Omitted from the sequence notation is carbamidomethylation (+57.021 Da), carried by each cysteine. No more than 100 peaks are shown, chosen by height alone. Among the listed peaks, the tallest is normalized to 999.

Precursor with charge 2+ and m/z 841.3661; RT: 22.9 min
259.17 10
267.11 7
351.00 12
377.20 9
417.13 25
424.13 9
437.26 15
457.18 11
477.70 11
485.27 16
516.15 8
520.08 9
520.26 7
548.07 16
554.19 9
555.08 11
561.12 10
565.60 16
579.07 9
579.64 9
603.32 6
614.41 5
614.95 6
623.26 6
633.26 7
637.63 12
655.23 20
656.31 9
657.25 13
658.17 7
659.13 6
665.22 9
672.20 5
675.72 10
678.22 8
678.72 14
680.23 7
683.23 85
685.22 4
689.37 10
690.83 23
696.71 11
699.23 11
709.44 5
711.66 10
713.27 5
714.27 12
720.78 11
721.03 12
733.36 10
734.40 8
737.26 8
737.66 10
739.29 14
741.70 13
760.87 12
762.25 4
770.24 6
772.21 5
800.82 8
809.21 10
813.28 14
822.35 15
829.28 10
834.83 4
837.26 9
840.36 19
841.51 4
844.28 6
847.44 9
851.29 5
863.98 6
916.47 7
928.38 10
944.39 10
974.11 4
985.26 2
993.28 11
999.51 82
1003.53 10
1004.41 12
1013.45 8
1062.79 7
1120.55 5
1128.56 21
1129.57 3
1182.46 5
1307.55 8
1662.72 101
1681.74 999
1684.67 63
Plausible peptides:
#1 DEGDHEPAVEVEAER (probable, 90%)
Molecular formula: C68H104N20O30
Calculated mass: 1680.7227 Da
Error: -3.0 ppm
Bond coverage: 6 of 14
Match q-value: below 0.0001
Taxon: Caulobacter vibrioides
Identified fragments: {"417.13": "b4", "554.19": "b5", "603.32": "y5", "665.22": "b6-H2O", "683.23": "b6", "690.83": "y12^2", "999.51": "y9", "1128.56": "y10", "1129.57": "y10 iso1", "1307.55": "b12", "1681.74": "precursor"}

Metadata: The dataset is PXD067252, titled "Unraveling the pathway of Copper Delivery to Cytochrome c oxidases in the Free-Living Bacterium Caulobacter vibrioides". Organism(s): Caulobacter vibrioides NA1000. The study examines how Caulobacter vibrioides delivers copper to its aa3-type and cbb3-type cytochrome c oxidases, including the roles of the FixI ATPase, the PccA chaperone, CtaG and the outer membrane receptor TccA. Label-free proteomics compared whole-cell proteomes of wild type and Cu-trafficking or oxidase mutants, and of cells grown aerobically or microaerobically in PYE medium. Recorded for this sample: strain: NA1000; material: whole cells. enzyme=trypsin. These spectra were measured on timsTOF Pro.